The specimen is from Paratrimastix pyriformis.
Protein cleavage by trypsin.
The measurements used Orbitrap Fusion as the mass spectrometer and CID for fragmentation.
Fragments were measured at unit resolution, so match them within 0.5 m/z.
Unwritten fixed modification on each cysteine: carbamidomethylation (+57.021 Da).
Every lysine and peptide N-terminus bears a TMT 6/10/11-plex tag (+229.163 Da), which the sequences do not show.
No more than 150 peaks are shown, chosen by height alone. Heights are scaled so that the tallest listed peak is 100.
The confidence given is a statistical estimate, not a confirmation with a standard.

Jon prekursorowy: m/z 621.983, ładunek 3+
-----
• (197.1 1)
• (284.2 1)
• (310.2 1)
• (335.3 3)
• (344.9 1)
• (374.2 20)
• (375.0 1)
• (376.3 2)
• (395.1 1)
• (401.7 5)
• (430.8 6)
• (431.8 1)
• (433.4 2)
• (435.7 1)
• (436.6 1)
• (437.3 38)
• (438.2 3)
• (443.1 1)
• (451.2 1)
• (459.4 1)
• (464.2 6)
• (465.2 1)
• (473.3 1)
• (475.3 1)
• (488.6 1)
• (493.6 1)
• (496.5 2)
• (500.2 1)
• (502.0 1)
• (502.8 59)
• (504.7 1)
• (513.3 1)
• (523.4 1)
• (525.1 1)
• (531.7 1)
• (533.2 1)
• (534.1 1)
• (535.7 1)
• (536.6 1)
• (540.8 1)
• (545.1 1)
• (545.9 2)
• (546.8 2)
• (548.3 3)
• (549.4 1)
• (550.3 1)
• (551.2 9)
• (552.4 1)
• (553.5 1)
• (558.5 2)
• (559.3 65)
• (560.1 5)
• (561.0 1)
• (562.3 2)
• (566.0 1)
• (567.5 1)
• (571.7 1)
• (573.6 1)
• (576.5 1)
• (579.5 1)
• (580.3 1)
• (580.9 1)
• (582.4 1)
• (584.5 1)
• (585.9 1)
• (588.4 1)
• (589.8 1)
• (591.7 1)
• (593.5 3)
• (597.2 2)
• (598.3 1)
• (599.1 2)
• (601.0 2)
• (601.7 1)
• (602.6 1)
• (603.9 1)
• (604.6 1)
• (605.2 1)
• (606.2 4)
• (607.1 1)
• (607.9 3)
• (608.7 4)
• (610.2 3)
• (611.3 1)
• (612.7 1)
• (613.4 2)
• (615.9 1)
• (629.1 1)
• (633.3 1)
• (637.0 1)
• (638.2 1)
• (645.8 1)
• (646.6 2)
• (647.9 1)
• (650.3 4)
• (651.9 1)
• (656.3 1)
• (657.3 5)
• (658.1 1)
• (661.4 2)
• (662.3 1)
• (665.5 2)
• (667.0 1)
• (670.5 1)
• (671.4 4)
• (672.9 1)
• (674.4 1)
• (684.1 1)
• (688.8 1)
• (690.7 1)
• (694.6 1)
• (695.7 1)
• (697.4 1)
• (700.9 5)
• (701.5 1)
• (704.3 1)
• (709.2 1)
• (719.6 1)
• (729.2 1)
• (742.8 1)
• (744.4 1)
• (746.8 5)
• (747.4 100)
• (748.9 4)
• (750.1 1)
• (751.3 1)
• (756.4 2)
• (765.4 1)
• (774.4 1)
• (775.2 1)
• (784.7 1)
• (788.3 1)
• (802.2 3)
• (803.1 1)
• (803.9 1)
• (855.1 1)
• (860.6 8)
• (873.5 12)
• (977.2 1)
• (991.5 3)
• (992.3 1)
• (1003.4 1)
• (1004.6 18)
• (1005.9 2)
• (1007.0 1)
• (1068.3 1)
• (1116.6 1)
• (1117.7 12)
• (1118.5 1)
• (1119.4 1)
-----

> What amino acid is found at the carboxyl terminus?
R = arginine.

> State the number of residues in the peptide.
Residue count: 14.

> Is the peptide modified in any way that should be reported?
Negative.

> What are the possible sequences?
  QIAEMAMLPVSECR (confidence 99%)

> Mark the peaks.
y_2 335.3, y_3 464.2, y_4 551.2, y_5 650.3, y_6 747.4, y_6 2+ 374.2, y_7 860.6, y_7 2+ 430.8, y_8 991.5, b_4 671.4, b_6 873.5, b_6 2+ 437.3, b_7 1004.6, b_7 2+ 502.8, b_8 1117.7, b_8 2+ 559.3, b_9 2+ 607.9, b_11 2+ 700.9, b_12-H2O 2+ 756.4, y_3 iso1 465.2, y_4 iso1 552.4

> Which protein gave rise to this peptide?
DNA-directed RNA polymerase III subunit RPC3 (PAPYR_3445, A0ABQ8URR7), residues 454 to 467.

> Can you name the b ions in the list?
b4, b6, b7, b8, b9 and b11.